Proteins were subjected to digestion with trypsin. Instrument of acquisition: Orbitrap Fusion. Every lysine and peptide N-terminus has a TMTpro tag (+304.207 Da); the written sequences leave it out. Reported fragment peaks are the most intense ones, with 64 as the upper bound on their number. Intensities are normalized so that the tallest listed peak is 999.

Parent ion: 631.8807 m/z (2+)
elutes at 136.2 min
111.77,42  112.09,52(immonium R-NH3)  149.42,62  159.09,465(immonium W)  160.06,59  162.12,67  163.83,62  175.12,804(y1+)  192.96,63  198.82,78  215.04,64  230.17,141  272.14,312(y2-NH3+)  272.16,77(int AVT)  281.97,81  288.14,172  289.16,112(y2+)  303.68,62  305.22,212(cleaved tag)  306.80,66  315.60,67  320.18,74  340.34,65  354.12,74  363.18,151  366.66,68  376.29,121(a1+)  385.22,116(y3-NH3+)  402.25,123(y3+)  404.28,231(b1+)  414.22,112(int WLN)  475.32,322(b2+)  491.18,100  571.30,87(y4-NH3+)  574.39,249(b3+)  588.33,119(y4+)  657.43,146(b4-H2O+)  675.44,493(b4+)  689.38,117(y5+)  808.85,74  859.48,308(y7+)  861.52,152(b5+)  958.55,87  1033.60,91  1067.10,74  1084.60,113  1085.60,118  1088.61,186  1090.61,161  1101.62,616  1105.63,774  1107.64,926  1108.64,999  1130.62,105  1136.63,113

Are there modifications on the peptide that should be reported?
No modifications to list.

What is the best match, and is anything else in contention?
VAVTWLNR
ID confidence: 99%